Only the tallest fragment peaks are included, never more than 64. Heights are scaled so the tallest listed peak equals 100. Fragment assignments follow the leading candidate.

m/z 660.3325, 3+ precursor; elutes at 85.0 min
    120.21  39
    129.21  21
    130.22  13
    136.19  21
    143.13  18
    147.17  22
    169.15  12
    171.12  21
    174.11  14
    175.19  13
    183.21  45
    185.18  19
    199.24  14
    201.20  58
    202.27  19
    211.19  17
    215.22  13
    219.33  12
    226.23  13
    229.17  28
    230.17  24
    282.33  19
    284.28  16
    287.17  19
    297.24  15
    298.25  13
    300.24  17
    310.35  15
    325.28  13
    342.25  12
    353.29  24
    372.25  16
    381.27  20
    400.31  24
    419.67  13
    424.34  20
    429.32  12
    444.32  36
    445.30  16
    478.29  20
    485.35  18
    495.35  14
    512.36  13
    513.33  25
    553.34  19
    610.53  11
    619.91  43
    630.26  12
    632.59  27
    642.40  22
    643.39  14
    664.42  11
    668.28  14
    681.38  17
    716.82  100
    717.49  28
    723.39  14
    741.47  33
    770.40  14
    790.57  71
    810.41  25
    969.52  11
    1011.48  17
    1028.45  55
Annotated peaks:
y(1) +K: 147.17
y(2) +Y: 310.35
y(3) +N: 424.34
y(4) +E: 553.34
y(5) +Q: 681.38
y(6) +E: 810.41
y(7) +W(+31.99): 1028.45
y(9)^2 +PI: 619.91
y(12)^2 +LLD: 790.57
b(3) +TQG: 287.17
b(4) +L: 400.31
b(5) +L: 513.33
b(7) +LD: 741.47
y(7)-17: 1011.48
b(5)-18: 495.35
a(4): 372.25
a(5): 485.35
imm. Y: 136.19
Hits:
1. TQGLLLDPIW(+31.99)EQENYK (0.90)
Mods: dioxidation on W10 | Elemental formula: C89H135N21O30 | Calculated mass: 1977.9684 Da | Error: +3.7 ppm | Intensity explained: 33% | Bonds covered: 11 of 15 | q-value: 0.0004 | Protein's organism: Salmonella phage | Precursor neutral mass: 1977.976 Da | Order taken from the database: T1-G3, L6-D7, P8-I9

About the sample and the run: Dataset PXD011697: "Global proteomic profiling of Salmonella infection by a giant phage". Sample source (organism): Salmonella phage SPN3US. Sample conditions: material: cells; medium: M9CA medium with glucose. Peptides were generated by digestion with trypsin. What were the spectra measured on? Orbitrap Fusion Lumos. Fragment masses are of low resolution, good to about 0.5 m/z.